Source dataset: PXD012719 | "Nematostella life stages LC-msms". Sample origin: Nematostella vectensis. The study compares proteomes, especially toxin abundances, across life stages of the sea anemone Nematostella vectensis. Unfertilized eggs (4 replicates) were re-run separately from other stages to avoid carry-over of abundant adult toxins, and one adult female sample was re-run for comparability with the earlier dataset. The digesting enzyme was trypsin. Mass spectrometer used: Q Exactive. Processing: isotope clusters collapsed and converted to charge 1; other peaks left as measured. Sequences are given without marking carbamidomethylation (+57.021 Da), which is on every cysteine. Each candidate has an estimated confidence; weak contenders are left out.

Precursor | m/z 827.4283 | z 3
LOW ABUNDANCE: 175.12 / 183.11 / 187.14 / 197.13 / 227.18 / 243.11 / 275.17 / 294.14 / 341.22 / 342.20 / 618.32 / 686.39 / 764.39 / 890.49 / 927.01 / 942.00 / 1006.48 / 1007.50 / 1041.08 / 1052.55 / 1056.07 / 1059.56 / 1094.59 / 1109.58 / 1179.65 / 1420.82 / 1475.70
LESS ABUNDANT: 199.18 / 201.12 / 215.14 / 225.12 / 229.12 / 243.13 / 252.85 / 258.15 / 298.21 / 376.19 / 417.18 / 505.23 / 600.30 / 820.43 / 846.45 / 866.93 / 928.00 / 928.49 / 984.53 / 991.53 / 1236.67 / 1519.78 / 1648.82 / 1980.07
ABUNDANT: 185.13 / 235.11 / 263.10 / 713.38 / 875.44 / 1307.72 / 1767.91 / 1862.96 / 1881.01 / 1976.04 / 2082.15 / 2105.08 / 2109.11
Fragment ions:
mz,ion
275.17,y2 +QK
1519.78,y12
1648.82,y13 +E
875.44,y14++ +T
1862.96,y15 +L
1976.04,y16 +I
2105.08,y17 +E
1109.58,y18++ +L
263.10,b2 +DF
376.19,b3 +L
505.23,b4 +E
258.15,y2-NH3
866.93,y14-NH3++
713.38,b6-H2O
235.11,a2
187.14,internal LT-CO
197.13,internal LT-H2O
199.18,internal IL-CO
215.14,internal LT
225.12,internal LE-H2O
227.18,internal IL
243.11,internal QN
243.13,internal LE
Shortlist:
- DFLEILTEAQQNLREEYIQK	90%
Precursor mass error: +1.5 ppm
Share of listed intensity explained: 49%
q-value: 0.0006
Taxon: Nematostella vectensis
Observed mass: 2479.263 Da